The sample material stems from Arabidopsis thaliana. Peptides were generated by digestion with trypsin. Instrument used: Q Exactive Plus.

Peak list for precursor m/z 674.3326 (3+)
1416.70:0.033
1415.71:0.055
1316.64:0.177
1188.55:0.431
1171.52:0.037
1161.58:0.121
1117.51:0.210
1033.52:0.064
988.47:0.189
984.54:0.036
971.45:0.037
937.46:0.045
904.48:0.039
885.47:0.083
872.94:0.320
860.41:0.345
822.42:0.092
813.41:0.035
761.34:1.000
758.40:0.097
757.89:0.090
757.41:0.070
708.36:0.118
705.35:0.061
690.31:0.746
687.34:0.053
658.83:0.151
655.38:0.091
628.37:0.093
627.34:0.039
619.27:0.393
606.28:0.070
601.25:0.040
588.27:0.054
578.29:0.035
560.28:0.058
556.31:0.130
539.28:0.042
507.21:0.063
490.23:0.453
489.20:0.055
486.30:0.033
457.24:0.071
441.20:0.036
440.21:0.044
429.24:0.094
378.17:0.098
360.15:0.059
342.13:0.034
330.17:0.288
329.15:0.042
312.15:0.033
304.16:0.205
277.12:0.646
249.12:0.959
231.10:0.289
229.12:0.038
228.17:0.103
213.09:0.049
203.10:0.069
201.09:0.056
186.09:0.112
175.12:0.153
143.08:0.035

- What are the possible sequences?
  FETEVVKAEQVAAEGEER
Match probability: 0.99

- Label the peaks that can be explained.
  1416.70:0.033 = unknown
1415.71:0.055 = y13+
1316.64:0.177 = y12+
1188.55:0.431 = y11+
1171.52:0.037 = y11-NH3+
1161.58:0.121 = b10+
1117.51:0.210 = y10+
1033.52:0.064 = b9+
988.47:0.189 = y9+
984.54:0.036 = unknown
971.45:0.037 = y9-NH3+
937.46:0.045 = y17++
904.48:0.039 = b8+
885.47:0.083 = unknown
872.94:0.320 = y16++
860.41:0.345 = y8+
822.42:0.092 = y15++
813.41:0.035 = y15-H2O++
761.34:1.000 = y7+
758.40:0.097 = y14++ iso1
757.89:0.090 = y14++
757.41:0.070 = unknown
708.36:0.118 = y13++
705.35:0.061 = b6+
690.31:0.746 = y6+
687.34:0.053 = b6-H2O+
658.83:0.151 = y12++
655.38:0.091 = unknown
628.37:0.093 = unknown
627.34:0.039 = unknown
619.27:0.393 = y5+
606.28:0.070 = b5+
601.25:0.040 = y5-H2O+
588.27:0.054 = b5-H2O+
578.29:0.035 = a5+
560.28:0.058 = unknown
556.31:0.130 = unknown
539.28:0.042 = unknown
507.21:0.063 = b4+
490.23:0.453 = y4+
489.20:0.055 = b4-H2O+
486.30:0.033 = unknown
457.24:0.071 = KAEQ internal
441.20:0.036 = unknown
440.21:0.044 = unknown
429.24:0.094 = TEVV internal
378.17:0.098 = b3+
360.15:0.059 = b3-H2O+
342.13:0.034 = unknown
330.17:0.288 = TEV internal
329.15:0.042 = AEQ internal
312.15:0.033 = TEV-H2O internal
304.16:0.205 = y2+
277.12:0.646 = b2+
249.12:0.959 = a2+
231.10:0.289 = ET internal
229.12:0.038 = EV internal
228.17:0.103 = VK internal
213.09:0.049 = ET-H2O internal
203.10:0.069 = ET-CO internal
201.09:0.056 = AE internal
186.09:0.112 = unknown
175.12:0.153 = y1+
143.08:0.035 = AA internal